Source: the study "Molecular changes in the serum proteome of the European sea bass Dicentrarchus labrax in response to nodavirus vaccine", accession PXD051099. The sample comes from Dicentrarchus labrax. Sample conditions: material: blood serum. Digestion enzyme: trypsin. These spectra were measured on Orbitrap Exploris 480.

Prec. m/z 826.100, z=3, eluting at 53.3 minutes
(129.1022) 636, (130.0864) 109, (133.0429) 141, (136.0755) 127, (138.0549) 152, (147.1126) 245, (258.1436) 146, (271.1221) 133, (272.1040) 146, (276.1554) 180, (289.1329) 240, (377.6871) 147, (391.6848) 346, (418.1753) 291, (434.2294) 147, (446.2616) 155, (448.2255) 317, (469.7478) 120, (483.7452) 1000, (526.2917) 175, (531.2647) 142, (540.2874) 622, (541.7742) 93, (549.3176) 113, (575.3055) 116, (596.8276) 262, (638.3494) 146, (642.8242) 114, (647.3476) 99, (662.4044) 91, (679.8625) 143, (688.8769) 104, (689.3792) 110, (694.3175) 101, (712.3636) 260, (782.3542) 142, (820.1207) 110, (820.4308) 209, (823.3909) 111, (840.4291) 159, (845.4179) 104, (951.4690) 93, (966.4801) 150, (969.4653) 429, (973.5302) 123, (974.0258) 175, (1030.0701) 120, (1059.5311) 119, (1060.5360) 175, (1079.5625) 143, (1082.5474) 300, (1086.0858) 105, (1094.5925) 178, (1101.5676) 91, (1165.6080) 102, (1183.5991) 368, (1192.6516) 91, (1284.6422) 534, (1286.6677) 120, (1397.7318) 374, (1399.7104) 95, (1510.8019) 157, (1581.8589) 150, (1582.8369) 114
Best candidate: C(+57.02)KEIGGHLAILTTIEQHEAVEK (prob. 99%)
Theoretical neutral mass: 2475.2792 Da; Bonds covered: 17 of 21; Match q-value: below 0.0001; Protein: C-type lectin domain-containing protein (LOC127366840, A0A8C4DX03); Position in protein: 104-125; Measured neutral mass: 2475.278 Da
Fragment annotation:
| m/z | ion |
|---|---|
| 483.7452 | b9 2+ |
| 129.1022 | y1-H2O |
| 540.2874 | b10 2+ |
| 1284.6422 | y11 |
| 969.4653 | y8 |
| 1397.7318 | y12 |
| 1183.5991 | y10 |
| 391.6848 | b7 2+ |
| 448.2255 | b8 2+ |
| 1082.5474 | y9 |
| 418.1753 | b3 |
| 596.8276 | b11 2+ |
| 712.3636 | y6 |
| 147.1126 | y1 |
| 289.1329 | b2 |
| 820.4308 | p-NH3 3+ |
| 276.1554 | y2 |
| 1094.5925 | y20 2+ |
| 974.0258 | y18 2+ iso1 |
| 840.4291 | y7 |
| 1510.8019 | y13 |
| 446.2616 | y4 |
| 1581.8589 | y14 |
| 966.4801 | b9 |
| 638.3494 | b12-H2O 2+ |
| 272.1040 | b2-NH3 |
| 258.1436 | y2-H2O |
| 1079.5625 | b10 |
| 531.2647 | b4 |
| 782.3542 | b7 |
| 133.0429 | a1 |
| 271.1221 | b2-H2O |
| 973.5302 | y18 2+ |
| 1030.0701 | y19 2+ |
| 575.3055 | y5 |
| 642.8242 | y11 2+ |
| 823.3909 | y7-NH3 |
| 689.3792 | b13-H2O 2+ iso1 |
| 130.0864 | y1-NH3 |
| 1086.0858 | y20-NH3 2+ |
| 688.8769 | b13-H2O 2+ |
| 1165.6080 | b21 2+ |
| 647.3476 | b12 2+ |
| 951.4690 | y8-H2O |
| 541.7742 | y9 2+ |
| 1192.6516 | b11 |